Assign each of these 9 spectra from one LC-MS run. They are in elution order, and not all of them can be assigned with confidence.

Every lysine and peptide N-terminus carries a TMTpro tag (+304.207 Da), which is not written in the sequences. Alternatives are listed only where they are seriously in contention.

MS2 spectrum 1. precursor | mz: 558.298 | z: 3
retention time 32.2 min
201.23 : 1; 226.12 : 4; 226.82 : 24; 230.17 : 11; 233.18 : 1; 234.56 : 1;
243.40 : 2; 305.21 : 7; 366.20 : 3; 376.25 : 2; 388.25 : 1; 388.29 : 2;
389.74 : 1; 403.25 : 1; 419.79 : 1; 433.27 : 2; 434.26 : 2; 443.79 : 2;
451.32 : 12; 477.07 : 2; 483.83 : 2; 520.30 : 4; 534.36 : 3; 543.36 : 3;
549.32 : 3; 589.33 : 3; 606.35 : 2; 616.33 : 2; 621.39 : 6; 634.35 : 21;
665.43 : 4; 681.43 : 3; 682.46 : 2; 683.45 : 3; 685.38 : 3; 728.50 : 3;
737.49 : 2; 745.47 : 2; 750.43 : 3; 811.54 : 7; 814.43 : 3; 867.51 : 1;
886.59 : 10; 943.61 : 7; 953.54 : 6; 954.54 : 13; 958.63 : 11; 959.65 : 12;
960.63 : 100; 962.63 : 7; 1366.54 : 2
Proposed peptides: {"AGSNPQESM(ox)K": 0.90}
Elemental formula: C57[13C]14H119N15[15N]4O24S; Protein's organism: Bdellovibrio bacteriovorus; Measured neutral mass: 1671.872 Da
Peak assignments:
ion	m/z
tag ion	305.21
b1	376.25
b2	433.27
y1	451.32
b3	520.30
y2-CH4SO	534.36
a4	606.35
b4-H2O	616.33
y3-CH4SO	621.39
b4	634.35
y3	685.38
y4-CH4SO	750.43
y4	814.43

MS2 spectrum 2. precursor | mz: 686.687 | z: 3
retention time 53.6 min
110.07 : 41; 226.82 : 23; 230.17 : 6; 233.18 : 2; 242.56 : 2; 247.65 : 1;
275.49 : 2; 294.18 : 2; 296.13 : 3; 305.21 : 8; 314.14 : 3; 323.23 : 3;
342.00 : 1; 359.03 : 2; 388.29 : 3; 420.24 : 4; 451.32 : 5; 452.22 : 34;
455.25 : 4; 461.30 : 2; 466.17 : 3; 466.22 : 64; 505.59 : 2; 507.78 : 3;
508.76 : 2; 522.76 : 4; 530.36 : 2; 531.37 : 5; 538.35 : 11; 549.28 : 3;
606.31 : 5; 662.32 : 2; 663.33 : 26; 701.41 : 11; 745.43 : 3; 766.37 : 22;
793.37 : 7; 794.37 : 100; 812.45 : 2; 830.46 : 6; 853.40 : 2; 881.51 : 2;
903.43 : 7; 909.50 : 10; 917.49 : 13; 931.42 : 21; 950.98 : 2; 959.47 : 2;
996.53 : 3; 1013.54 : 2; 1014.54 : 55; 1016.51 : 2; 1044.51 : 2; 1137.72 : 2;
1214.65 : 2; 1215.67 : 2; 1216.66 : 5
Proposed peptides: {"DGEGMHIPSEYKS": 0.99}
Elemental formula: C77[13C]14H142N18[15N]4O29S; Protein's organism: Bdellovibrio bacteriovorus; Measured neutral mass: 2057.039 Da
Peak assignments:
ion	m/z
imm. H	110.07
int(PSE-H2O)	296.13
tag ion	305.21
int(PSE)	314.14
b1	420.24
b6++	466.22
y6++	507.78
b7++	522.76
y2	538.35
b3	606.31
b4	663.33
y3	701.41
a5	766.37
b5	794.37
y4-H2O	812.45
y4	830.46
a6	903.43
int(PSEYK)	909.50
y5	917.49
b6	931.42
y6-H2O	996.53
y6	1014.54
a7	1016.51
b7	1044.51

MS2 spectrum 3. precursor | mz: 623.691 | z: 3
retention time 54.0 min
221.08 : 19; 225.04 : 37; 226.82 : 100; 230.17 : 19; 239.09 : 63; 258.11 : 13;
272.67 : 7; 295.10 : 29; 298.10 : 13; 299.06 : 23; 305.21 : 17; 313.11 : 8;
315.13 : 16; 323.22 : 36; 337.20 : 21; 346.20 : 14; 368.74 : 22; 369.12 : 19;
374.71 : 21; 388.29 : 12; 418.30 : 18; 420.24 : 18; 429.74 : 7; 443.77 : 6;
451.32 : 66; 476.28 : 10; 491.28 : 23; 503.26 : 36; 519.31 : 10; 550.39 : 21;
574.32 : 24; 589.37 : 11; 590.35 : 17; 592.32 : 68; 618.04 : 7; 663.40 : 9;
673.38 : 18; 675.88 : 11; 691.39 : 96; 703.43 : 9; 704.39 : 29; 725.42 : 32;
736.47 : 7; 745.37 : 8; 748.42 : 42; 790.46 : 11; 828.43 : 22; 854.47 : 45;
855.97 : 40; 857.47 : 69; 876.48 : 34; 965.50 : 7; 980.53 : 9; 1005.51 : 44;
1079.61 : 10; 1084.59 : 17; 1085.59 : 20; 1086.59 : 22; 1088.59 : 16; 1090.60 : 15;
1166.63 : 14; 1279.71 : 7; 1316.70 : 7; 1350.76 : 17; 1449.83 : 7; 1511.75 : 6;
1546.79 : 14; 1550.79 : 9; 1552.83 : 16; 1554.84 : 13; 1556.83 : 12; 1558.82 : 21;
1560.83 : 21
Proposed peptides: {"DVALSVEDKER": 0.90}
Elemental formula: C68[13C]14H139N17[15N]4O27; Protein's organism: Bdellovibrio bacteriovorus; Measured neutral mass: 1868.051 Da
Peak assignments:
ion	m/z
tag ion	305.21
y3++	368.74
b1	420.24
b2	519.31
b3	590.35
y9++	675.88
b4	703.43
y10++	725.42
y3	736.47
b5	790.46
y5	980.53
y6	1079.61
y7	1166.63
y8	1279.71
y9	1350.76
y10	1449.83

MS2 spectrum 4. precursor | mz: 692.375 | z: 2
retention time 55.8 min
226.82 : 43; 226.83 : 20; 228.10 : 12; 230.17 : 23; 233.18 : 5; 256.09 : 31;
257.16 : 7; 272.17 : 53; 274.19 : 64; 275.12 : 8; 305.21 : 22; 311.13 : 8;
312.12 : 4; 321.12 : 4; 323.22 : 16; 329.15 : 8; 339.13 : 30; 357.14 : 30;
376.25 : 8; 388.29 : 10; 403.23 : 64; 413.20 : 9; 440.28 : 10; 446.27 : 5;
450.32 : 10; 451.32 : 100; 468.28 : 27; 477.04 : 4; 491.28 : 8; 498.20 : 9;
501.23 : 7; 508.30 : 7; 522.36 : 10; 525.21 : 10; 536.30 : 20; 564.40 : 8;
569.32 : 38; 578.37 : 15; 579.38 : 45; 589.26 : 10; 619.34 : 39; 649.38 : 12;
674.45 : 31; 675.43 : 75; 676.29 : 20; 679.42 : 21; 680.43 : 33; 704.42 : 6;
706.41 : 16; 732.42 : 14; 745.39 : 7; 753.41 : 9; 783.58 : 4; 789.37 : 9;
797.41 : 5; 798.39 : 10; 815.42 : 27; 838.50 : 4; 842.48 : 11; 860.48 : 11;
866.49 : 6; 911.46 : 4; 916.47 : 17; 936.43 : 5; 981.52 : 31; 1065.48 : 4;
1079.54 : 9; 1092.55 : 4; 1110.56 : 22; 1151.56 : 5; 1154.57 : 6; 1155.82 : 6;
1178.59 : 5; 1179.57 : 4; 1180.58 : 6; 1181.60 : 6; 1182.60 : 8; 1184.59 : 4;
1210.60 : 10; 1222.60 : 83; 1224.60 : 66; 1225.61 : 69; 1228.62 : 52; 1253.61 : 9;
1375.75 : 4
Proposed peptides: {"YTPSLDEVR": 0.99}
Elemental formula: C55[13C]7H99N13[15N]2O20; Protein's organism: Bdellovibrio bacteriovorus; Measured neutral mass: 1382.735 Da
Peak assignments:
ion	m/z
y2-NH3	257.16
y2	274.19
tag ion	305.21
y3	403.23
int(PSLD)	413.20
a1	440.28
b1	468.28
y4-NH3	501.23
b2	569.32
b4	753.41
y7-H2O	797.41
y7-NH3	798.39
y7	815.42
a5	838.50
b5	866.49
y8	916.47
b6	981.52
b7-H2O	1092.55
b7	1110.56

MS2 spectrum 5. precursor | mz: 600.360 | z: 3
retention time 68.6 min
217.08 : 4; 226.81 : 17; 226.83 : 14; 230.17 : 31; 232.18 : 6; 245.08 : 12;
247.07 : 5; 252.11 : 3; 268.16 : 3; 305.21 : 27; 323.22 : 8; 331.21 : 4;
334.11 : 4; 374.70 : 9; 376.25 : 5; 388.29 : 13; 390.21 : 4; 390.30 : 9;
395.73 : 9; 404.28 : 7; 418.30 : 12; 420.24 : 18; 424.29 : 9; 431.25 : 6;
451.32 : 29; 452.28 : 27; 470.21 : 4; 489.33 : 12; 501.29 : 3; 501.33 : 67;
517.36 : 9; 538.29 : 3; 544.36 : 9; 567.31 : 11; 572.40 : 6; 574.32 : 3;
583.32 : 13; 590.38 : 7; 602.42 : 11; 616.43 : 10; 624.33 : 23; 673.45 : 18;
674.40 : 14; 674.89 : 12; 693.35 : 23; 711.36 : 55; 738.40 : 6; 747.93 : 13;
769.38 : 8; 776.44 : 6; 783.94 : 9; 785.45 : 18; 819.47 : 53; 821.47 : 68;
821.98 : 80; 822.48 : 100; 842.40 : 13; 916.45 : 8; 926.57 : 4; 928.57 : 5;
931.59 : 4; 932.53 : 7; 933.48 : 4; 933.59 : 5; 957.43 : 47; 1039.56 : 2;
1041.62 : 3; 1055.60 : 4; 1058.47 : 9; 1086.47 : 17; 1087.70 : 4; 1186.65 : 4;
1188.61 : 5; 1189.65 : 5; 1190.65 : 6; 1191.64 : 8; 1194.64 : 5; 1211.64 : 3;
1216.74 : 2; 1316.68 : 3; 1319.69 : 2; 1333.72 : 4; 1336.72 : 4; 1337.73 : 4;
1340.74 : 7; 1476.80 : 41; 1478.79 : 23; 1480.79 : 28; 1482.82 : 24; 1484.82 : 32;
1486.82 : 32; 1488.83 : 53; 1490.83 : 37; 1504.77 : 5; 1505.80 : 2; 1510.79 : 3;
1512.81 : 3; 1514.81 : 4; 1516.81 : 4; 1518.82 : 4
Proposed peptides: {"FMEGFKK": 0.90}
Elemental formula: C66[13C]21H138N12[15N]6O19S; Protein's organism: Bdellovibrio bacteriovorus; Measured neutral mass: 1798.058 Da
Peak assignments:
ion	m/z
tag ion	305.21
a1	424.29
y1	451.32
b1	452.28
y4++	544.36
b2	583.32
y6++	674.40
b6++	674.89
b4	769.38
b5	916.45
y4	1087.70
y5	1216.74

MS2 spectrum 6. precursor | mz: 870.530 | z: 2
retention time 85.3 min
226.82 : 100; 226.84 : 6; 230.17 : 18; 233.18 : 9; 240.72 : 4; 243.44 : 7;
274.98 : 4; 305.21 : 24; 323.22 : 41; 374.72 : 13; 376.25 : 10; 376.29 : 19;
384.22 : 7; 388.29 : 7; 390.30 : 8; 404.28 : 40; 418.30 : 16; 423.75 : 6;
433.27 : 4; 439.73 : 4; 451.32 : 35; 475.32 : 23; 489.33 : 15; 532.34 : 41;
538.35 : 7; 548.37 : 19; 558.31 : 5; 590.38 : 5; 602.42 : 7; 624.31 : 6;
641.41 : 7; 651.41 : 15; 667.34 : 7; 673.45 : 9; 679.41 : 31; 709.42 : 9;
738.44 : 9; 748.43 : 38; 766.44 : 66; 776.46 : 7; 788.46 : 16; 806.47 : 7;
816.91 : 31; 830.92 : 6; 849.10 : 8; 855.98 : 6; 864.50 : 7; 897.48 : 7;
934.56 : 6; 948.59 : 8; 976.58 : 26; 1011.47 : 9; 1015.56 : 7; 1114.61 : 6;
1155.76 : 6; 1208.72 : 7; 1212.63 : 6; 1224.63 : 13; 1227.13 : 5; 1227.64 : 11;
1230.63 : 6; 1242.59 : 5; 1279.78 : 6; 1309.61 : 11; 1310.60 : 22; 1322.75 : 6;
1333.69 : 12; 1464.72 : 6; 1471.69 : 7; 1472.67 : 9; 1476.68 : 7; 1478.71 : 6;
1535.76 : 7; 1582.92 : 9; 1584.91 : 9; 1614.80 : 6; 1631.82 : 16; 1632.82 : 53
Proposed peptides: {"LNPFLLEASK": 0.45, "INPFLLEASK": 0.45}
The I/L forms fit the peaks equally well.
Measured neutral mass: 1739.045 Da
Peak assignments, assuming the first:
ion	m/z
tag ion	305.21
a1	390.30
b1	418.30
y1	451.32
b2	532.34
y2	538.35
y4	738.44
b4	776.46
y8	1208.72
y9	1322.75

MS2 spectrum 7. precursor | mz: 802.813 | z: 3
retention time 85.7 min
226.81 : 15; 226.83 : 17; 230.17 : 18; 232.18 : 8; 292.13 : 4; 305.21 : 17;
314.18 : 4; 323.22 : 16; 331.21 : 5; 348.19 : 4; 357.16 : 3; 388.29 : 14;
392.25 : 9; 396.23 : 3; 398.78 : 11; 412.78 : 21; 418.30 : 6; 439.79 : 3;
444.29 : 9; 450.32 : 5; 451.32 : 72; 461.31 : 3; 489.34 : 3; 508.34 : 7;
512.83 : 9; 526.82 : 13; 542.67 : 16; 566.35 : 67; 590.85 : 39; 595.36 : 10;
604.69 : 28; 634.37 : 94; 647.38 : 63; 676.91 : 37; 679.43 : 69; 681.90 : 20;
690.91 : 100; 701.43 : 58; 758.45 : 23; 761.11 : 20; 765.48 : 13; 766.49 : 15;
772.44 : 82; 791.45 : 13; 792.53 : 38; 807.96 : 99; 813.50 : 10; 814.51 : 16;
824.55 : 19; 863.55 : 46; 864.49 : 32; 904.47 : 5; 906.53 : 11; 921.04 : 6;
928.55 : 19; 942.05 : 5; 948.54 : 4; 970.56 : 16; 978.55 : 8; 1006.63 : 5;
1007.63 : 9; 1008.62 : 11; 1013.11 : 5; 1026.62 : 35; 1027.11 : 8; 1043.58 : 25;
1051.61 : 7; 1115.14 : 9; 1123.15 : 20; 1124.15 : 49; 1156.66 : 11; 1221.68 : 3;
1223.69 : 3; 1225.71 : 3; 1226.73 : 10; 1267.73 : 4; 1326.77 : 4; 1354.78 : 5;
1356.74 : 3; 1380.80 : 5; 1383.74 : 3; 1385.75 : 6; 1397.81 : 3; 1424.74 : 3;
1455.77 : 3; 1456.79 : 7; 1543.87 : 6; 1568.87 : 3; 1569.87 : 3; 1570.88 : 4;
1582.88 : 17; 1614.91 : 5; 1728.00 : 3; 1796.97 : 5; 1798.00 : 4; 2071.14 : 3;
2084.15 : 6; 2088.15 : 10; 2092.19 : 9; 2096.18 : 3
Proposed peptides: {"SKPMQSLYALLDK": 0.99}
Elemental formula: C91[13C]21H187N19[15N]6O29S; Protein's organism: Bdellovibrio bacteriovorus; Measured neutral mass: 2405.417 Da
Peak assignments:
ion	m/z
tag ion	305.21
int(LYA)	348.19
int(PMQ)	357.16
b1	392.25
b2++	412.78
y1	451.32
b3++	461.31
b4++	526.82
y2	566.35
b5++	590.85
b6++	634.37
y3	679.43
b7-H2O++	681.90
b7++	690.91
b8++	772.44
b9++	807.96
b2	824.55
y5	863.55
b10++	864.49
b11++	921.04
b12++	978.55
y6	1026.62
y8	1226.73
b6	1267.73
y9	1354.78
b7	1380.80
b8	1543.87
y11	1582.88
b9	1614.91
b10	1728.00

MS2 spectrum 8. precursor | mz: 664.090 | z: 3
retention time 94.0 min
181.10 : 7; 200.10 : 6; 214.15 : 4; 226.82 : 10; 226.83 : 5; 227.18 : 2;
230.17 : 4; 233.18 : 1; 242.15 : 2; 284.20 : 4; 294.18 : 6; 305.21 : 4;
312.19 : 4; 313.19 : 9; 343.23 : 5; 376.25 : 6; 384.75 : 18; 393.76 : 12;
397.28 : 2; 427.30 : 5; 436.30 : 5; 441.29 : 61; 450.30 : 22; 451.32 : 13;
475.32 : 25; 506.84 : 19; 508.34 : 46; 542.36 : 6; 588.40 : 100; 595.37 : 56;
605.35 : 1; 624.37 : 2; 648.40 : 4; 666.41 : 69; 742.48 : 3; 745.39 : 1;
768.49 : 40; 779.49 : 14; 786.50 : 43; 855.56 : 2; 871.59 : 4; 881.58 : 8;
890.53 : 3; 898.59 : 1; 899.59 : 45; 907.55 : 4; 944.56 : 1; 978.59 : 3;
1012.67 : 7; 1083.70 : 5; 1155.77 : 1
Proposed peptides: {"AVIPTIIAQIASGK": 0.99}
Elemental formula: C79[13C]14H162N18[15N]4O24; Protein's organism: Bdellovibrio bacteriovorus; Measured neutral mass: 1989.248 Da
Peak assignments:
ion	m/z
int(AQ)	200.10
int(QI-CO)	214.15
int(II)	227.18
int(QI)	242.15
int(IPT-H2O)	294.18
tag ion	305.21
int(IPT)	312.19
int(IAQ)	313.19
b1	376.25
y1	451.32
b2	475.32
y2	508.34
b3	588.40
y3	595.37
int(PTIIAQ)	624.37
y4-H2O	648.40
y4	666.41
b5-H2O	768.49
y5	779.49
b5	786.50
a6	871.59
b6-H2O	881.58
y6-NH3	890.53
b6	899.59
y6	907.55
y7	978.59
b7	1012.67
b8	1083.70

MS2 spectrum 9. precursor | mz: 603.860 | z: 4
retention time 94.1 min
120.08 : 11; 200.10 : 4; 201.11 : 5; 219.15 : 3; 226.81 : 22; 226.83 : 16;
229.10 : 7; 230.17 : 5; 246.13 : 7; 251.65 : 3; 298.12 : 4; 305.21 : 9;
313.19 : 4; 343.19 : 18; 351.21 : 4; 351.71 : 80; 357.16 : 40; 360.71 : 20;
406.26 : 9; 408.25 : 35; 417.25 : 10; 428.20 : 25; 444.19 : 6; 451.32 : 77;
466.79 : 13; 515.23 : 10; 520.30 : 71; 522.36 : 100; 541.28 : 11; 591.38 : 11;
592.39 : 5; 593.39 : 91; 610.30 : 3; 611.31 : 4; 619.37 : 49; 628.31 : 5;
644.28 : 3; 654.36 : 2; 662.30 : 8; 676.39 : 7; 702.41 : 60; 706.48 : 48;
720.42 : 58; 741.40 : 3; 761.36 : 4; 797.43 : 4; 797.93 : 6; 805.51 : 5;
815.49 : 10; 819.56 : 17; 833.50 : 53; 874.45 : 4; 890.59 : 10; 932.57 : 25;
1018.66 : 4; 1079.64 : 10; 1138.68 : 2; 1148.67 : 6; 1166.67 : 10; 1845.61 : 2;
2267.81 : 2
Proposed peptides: {"TNVTLVFSPMQALLAAK": 0.99}
Elemental formula: C98[13C]14H188N22[15N]4O29S; Protein's organism: Bdellovibrio bacteriovorus; Measured neutral mass: 2411.411 Da
Peak assignments:
ion	m/z
imm. F	120.08
int(QA)	200.10
int(PM-CO)	201.11
int(PM)	229.10
tag ion	305.21
int(QAL)	313.19
int(PMQ)	357.16
b1	406.26
int(PMQA)	428.20
int(SPMQ)	444.19
y1	451.32
b2	520.30
y2	522.36
int(PMQAL)	541.28
a3	591.38
y3	593.39
b3	619.37
int(PMQALL)	654.36
b4-H2O	702.41
y4	706.48
b4	720.42
a5	805.51
b5-H2O	815.49
y5	819.56
b5	833.50
y6	890.59
b6	932.57
y7	1018.66
b7	1079.64
a8	1138.68
b8-H2O	1148.67
b8	1166.67

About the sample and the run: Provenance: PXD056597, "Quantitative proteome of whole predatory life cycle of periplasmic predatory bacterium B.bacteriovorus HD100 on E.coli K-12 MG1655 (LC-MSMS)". Taxonomy: Bdellovibrio bacteriovorus HD100. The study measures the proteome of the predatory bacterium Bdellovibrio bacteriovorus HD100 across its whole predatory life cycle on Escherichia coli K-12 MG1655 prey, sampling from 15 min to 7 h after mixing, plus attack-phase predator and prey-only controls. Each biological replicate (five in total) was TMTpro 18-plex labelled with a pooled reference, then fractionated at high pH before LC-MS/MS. The sample: strain: HD100 and K-12 MG1655; material: cell pellet; genotype: wild type; medium: Ca/HEPES buffer. Protein cleavage by trypsin. Data acquired on Orbitrap Fusion Lumos.